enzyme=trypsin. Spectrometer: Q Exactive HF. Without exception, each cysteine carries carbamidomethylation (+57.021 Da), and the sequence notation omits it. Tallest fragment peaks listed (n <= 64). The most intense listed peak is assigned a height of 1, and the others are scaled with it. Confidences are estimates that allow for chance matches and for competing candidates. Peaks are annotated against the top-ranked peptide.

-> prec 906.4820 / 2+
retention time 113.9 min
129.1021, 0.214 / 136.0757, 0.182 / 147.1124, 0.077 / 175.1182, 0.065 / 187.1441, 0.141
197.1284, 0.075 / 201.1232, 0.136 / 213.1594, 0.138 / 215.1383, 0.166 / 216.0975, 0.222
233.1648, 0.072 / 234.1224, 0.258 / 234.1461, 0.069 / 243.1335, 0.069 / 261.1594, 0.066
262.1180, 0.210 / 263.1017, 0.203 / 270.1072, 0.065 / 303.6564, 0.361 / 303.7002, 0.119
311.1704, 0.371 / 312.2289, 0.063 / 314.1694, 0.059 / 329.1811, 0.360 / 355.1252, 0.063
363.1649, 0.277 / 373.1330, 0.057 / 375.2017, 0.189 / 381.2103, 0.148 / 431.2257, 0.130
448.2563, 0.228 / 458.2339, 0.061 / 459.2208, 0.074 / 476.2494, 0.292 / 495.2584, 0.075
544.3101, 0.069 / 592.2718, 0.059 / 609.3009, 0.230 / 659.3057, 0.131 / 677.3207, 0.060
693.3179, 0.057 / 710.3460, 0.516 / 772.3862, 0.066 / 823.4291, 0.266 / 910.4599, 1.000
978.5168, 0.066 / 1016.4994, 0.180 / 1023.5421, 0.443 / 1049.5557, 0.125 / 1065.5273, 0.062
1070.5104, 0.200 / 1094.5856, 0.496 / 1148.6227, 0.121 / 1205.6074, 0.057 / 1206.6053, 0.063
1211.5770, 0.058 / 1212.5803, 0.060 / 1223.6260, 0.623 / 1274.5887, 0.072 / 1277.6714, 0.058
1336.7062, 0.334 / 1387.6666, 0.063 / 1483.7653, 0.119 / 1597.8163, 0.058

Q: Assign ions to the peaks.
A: 910.4599: y(8), 1223.6260: y(11), 710.3460: y(6), 1094.5856: y(10), 1023.5421: y(9), 311.1704: b(3)-18, 329.1811: b(3), 1336.7062: y(12), 476.2494: b(4), 363.1649: internal TNF, 823.4291: y(7), 234.1224: internal NF-28, 609.3009: y(5), 448.2563: a(4), 216.0975: internal TN, 129.1021: y(1)-18, 262.1180: internal NF, 375.2017: internal NFL, 215.1383: b(2), 381.2103: y(3), 187.1441: a(2), 201.1232: internal IS, 1483.7653: y(13), 147.1124: y(1), 495.2584: y(4), 197.1284: b(2)-18, 459.2208: b(4)-17, 233.1648: internal FL-28, 234.1461: y(2), 243.1335: internal LE, 772.3862: b(7)-17, 261.1594: internal FL, 1206.6053: y(11)-17, 458.2339: b(4)-18, 592.2718: y(5)-17, 314.1694: internal LEA, 1597.8163: y(14), 693.3179: y(6)-17, 1205.6074: y(11)-18

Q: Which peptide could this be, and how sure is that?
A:
  LTNFLEAISLTNNFSK 99%

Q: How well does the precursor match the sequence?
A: m/z calculated: 906.4805. Resulting error: +1.6 ppm.